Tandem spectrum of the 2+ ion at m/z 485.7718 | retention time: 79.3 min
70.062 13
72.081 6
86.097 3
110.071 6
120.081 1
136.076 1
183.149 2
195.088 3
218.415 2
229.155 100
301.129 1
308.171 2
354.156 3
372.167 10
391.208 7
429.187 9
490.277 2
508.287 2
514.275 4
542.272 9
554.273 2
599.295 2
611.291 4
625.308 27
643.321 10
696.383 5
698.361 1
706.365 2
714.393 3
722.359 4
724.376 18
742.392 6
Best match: AYHGLTVPL (very strong, 98%)
Modifications: none | Calculated mass: 969.5284 Da | Precursor error: +0.7 ppm | Intensity explained: 82% | Cleavages seen: 5 of 8 | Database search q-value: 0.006 | Protein's organism: Homo sapiens | Residues the ladder does not order: A1-H3, P8-L9
Assignments: 229.155 y2, 372.167 b3, 429.187 b4, 542.272 b5, 643.321 b6, 742.392 b7, 354.156 b3-H2O, 625.308 b6-H2O, 724.376 b7-H2O, 514.275 a5, 714.393 a7, 195.088 int(HG), 301.129 int(YH), 308.171 int(HGL), 72.081 imm. V, 86.097 imm. L/I, 110.071 imm. H, 136.076 imm. Y

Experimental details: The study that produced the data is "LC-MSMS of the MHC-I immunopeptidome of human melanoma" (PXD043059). This one is from Homo sapiens. Experimental condition: extract: MHC class I immunoprecipitated peptides. Proteolytic digestion was not part of the sample preparation. Instrument of acquisition: orbitrap.